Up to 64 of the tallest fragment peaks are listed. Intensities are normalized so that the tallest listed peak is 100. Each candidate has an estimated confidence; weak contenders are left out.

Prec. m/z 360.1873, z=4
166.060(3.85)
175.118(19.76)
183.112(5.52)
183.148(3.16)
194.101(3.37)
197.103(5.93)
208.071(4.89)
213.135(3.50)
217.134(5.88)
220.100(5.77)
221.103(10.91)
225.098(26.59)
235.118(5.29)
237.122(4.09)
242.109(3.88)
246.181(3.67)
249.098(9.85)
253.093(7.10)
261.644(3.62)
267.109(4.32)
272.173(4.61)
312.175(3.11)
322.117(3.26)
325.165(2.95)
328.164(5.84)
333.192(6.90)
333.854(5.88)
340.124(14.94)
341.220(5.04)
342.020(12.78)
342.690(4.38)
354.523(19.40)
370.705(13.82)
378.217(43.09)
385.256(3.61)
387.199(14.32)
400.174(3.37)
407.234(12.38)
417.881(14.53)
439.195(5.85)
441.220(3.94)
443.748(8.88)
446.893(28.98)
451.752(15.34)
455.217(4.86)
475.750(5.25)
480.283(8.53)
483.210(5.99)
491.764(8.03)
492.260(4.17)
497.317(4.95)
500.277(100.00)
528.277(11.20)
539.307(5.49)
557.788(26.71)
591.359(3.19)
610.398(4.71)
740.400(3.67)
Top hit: VSHDPFAQQRPR
Confidence: near certain
Other candidates: -
PTMs: none
Monoisotopic mass: 1436.7273 Da
Backbone bonds with an ion: 8 of 11
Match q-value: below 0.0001
Residues the ladder does not order: A7-R10
Fragment assignments:
166.060(3.85) <none>
175.118(19.76) <y(1)>
183.112(5.52) <none>
183.148(3.16) <none>
194.101(3.37) <none>
197.103(5.93) <int(SH-CO)>
208.071(4.89) <none>
213.135(3.50) <none>
217.134(5.88) <none>
220.100(5.77) <b(4)(2+)>
221.103(10.91) <none>
225.098(26.59) <int(SH)>
235.118(5.29) <none>
237.122(4.09) <none>
242.109(3.88) <none>
246.181(3.67) <none>
249.098(9.85) <none>
253.093(7.10) <int(HD)>
261.644(3.62) <none>
267.109(4.32) <none>
272.173(4.61) <y(2)>
312.175(3.11) <none>
322.117(3.26) <none>
325.165(2.95) <none>
328.164(5.84) <int(AQQ)>
333.192(6.90) <none>
333.854(5.88) <y(8)(3+)>
340.124(14.94) <int(SHD)>
341.220(5.04) <none>
342.020(12.78) <none>
342.690(4.38) <none>
354.523(19.40) <none>
370.705(13.82) <none>
378.217(43.09) <y(6)(2+)>
385.256(3.61) <none>
387.199(14.32) <none>
400.174(3.37) <none>
407.234(12.38) <none>
417.881(14.53) <y(10)(3+)>
439.195(5.85) <b(4)>
441.220(3.94) <none>
443.748(8.88) <none>
446.893(28.98) <y(11)(3+)>
451.752(15.34) <y(7)(2+)>
455.217(4.86) <none>
475.750(5.25) <none>
480.283(8.53) <none>
483.210(5.99) <none>
491.764(8.03) <y(8)-NH3(2+)>
492.260(4.17) <none>
497.317(4.95) <none>
500.277(100.00) <y(8)(2+)>
528.277(11.20) <none>
539.307(5.49) <y(4)-NH3>
557.788(26.71) <y(9)(2+)>
591.359(3.19) <none>
610.398(4.71) <none>
740.400(3.67) <none>

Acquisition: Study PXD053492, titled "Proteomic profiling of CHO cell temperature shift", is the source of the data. Origin (species): Cricetulus griseus. Conditions of this sample: strain: CHO-K1 (monoclonal antibody producing); material: cells; medium: SFM-II; treatment: 37 °C (no shift). Protease used: trypsin. Instrument: Orbitrap Eclipse; fragmentation: HCD.